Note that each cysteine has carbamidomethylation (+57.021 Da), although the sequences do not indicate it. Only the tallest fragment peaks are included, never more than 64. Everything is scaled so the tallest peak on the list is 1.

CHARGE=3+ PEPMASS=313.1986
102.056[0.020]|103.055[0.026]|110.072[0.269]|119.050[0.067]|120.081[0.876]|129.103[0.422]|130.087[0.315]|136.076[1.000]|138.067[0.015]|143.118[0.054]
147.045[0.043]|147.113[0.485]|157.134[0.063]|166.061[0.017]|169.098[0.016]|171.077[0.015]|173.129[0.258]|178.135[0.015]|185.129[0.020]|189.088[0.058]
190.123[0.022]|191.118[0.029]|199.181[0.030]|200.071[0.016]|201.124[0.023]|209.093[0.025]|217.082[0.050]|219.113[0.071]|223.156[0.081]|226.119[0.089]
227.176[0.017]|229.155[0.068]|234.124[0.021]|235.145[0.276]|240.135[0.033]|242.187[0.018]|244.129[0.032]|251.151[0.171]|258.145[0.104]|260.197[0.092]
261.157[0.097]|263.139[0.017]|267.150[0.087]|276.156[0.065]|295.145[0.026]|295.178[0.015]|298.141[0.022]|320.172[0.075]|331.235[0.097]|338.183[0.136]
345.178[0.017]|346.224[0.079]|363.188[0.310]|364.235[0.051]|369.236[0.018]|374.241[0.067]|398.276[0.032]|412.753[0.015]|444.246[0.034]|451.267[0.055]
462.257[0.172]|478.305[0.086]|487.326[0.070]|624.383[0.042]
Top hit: LSLHLLNK
Confidence: very strong
Alternatives: none
Monoisotopic mass: 936.5757 Da | Precursor mass error: -1.8 ppm | Explained intensity: 35% | Bond coverage: 7 of 7 | From protein: Mitochondrial mRNA processing protein PET127 (NCU01304, Q7RVW2) | Residues: 320-327 | Protein's organism: Neurospora crassa | Measured neutral mass: 936.574 Da | Stretches of unproven order: none
Marked peaks:
110.072	imm. H
129.103	y1-H2O
130.087	y1-NH3
147.113	y1
173.129	a2
201.124	b2
244.129	y2-NH3
261.157	y2
320.172	int(SLH-H2O)
338.183	int(SLH)
364.235	int(LHL)
369.236	y6^2+
374.241	y3
412.753	y7^2+
451.267	b4
487.326	y4
624.383	y5

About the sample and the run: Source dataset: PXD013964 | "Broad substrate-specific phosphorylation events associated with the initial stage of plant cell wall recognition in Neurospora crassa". Species sampled: Neurospora crassa. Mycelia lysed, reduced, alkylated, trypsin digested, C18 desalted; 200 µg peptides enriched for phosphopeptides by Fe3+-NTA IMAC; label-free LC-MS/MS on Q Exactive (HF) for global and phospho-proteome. Conditions of this sample: strain: FGSC 2489; genotype: wild type; medium: Vogel's salts, pre-grown on 2% sucrose; treatment: D-xylose; dose: 2 mM; time: 2 minute. Protease for the digest: trypsin.